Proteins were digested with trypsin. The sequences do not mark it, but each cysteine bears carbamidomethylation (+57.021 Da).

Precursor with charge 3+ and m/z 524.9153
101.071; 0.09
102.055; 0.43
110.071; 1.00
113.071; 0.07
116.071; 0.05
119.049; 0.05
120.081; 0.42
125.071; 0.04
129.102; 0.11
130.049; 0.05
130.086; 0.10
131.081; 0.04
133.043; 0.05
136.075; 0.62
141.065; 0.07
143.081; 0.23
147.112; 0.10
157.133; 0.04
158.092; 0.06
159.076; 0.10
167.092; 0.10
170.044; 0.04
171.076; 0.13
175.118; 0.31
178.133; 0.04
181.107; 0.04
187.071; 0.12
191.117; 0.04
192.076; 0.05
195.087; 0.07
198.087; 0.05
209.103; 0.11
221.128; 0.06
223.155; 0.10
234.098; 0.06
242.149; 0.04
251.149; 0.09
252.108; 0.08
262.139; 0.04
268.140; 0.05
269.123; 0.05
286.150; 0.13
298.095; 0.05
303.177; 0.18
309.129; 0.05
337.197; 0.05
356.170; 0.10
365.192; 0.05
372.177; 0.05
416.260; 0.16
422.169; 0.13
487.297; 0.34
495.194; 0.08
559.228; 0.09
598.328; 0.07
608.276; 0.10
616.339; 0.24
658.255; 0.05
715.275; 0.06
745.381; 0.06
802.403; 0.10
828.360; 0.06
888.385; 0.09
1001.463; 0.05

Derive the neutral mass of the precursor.
The expression (m/z − 1.00728) × 3 evaluates to 1571.724 Da.

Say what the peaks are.
101.071 Imm-Q
102.055 Imm-E
110.071 Imm-H
136.075 Imm-Y
158.092 y1-NH3+
159.076 GE-CO internal
167.092 GH-CO internal
175.118 y1+
187.071 GE internal
195.087 GH internal
242.149 LQ internal
252.108 GGH internal
286.150 y2-NH3+
303.177 y2+
309.129 GGHG internal
337.197 a4+
365.192 b4+
416.260 y3+
487.297 y4+
598.328 y5-H2O+
608.276 b7+
616.339 y5+
745.381 y6+
802.403 y7+
828.360 b9+

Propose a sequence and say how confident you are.
IGGHGGEYGEEALQR
Conf.: very high
Other possibilities: none in contention

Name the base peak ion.
The peak at m/z 110.071 is Imm-H: the immonium ion of histidine.